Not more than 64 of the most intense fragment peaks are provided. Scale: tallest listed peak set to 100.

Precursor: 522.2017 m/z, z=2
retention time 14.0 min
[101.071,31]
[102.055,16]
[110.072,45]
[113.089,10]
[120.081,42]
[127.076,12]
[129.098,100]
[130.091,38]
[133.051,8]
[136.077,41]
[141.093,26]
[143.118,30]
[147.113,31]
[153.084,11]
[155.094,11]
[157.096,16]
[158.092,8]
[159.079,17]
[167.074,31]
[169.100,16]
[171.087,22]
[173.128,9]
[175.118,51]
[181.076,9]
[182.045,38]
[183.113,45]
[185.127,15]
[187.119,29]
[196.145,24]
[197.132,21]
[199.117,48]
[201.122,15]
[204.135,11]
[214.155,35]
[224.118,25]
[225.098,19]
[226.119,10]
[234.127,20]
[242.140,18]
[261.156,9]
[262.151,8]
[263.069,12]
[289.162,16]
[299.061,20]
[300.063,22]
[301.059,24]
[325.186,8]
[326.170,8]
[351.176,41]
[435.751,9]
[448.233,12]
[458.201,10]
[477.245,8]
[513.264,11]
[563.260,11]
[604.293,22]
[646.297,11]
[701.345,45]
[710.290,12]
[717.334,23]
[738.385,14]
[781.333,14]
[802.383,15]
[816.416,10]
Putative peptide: DM[Oxidation]AM[Oxidation]DLC[Carbamidomethyl]R
Estimated probability: 90%
Modifications: oxidation on M2, oxidation on M4 and carbamidomethylation on C7
Precursor error: +0.6 ppm
Explained intensity: 11%
Backbone bonds with an ion: 5 of 7
Protein: Multifunctional procollagen lysine hydroxylase and glycosyltransferase LH3 (PLOD3, O60568)
Protein positions: 373-380
Protein's organism: Homo sapiens
Matched peaks: y1 = 175.118, y3 = 448.233, y4 = 563.260, y5 = 710.290, y6 = 781.333, b2 = 263.069, y1-NH3 = 158.092, y5-CH4SO = 646.297, y6-CH4SO = 717.334

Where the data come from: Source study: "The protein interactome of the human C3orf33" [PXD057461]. Species: Homo sapiens. Conditions of this sample: strain: U2OS; material: cells; genotype: stable expression of 3xFlag-tagged C3orf33; treatment: anti-Flag affinity purification; medium: DMEM high glucose with 10% FBS; extract: anti-Flag bead eluate (3xFlag peptide competition). Proteolytic enzyme: trypsin. The experiment used Q Exactive as its mass spectrometer.